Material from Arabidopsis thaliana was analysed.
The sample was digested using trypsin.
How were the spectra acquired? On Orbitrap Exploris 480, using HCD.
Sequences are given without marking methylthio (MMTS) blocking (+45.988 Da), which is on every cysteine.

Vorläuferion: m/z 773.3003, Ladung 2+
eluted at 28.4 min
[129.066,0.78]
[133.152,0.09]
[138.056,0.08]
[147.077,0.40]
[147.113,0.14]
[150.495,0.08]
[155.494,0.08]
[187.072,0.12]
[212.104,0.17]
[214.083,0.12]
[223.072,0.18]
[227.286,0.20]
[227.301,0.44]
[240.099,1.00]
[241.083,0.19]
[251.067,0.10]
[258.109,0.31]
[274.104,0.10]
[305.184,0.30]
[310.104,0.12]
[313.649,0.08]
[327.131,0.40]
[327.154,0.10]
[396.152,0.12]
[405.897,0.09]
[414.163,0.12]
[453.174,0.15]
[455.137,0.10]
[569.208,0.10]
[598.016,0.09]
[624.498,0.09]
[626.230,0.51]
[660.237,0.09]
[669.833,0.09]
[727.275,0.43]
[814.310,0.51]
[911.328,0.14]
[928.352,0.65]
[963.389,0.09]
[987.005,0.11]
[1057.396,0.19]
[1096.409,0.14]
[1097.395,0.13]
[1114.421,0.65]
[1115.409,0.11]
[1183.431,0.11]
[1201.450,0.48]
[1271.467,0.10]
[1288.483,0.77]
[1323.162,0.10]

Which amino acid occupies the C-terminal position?
Lysine (K)

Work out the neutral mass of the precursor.
Computed: 1544.586 Da. Method: (m/z − 1.00728) × 2.

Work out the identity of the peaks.
147.11 y1; 305.18 y3; 569.21 y5; 626.23 y6; 727.28 y7; 814.31 y8; 928.35 y9; 1057.40 y10; 1114.42 y11; 1201.45 y12; 1288.48 y13; 258.11 b2; 911.33 y9-NH3; 1096.41 y11-H2O; 1097.40 y11-NH3; 1183.43 y12-H2O; 1271.47 y13-NH3; 240.10 b2-H2O; 241.08 b2-NH3; 327.13 b3-H2O; 414.16 b4-H2O; 187.07 GE internal; 274.10 SGE internal

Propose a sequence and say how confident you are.
EQSSGENSTGCDGTK [0.90]

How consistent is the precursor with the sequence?
Referenced to the computed m/z of 773.2932, the error is +9.1 ppm.

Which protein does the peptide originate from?
At5g02890 (At5g02890, Q9LYZ6), residues 264 to 278; the same sequence is also encoded elsewhere (other genes: 2).